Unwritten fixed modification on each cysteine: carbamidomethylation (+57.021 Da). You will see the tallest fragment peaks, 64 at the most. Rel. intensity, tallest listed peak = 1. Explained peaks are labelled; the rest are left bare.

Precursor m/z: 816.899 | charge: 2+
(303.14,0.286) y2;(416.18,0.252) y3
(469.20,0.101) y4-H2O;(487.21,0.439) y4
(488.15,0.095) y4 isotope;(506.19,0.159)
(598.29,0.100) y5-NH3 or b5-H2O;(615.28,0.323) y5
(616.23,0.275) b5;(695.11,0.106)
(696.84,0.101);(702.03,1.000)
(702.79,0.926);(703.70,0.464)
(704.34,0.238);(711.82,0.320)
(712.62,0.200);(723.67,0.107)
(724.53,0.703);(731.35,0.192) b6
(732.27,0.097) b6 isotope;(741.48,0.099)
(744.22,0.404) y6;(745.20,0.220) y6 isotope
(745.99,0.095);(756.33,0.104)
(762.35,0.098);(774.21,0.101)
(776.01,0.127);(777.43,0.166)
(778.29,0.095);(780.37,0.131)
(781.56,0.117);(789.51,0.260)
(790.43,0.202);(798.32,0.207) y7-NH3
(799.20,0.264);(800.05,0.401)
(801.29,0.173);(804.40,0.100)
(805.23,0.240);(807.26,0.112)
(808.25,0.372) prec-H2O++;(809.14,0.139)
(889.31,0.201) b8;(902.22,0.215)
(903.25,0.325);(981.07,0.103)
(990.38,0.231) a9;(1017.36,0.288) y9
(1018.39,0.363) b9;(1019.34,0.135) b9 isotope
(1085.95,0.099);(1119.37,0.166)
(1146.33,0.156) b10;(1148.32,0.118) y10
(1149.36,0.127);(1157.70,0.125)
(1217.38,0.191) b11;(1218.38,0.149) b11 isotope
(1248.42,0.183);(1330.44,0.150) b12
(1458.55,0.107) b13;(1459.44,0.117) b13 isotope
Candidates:
#1 ILEEMDSAEQALQR (very high)
Explained intensity: 39% | Bonds covered: 9 of 13 | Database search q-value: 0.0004 | Measured neutral mass: 1631.783 Da | Order not shown by the fragments: I1-E4, S7-A8

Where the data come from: Enzyme used for proteolysis: trypsin. Ions fragmented via CID. Low-resolution MS/MS; allow 0.5 m/z on fragment masses.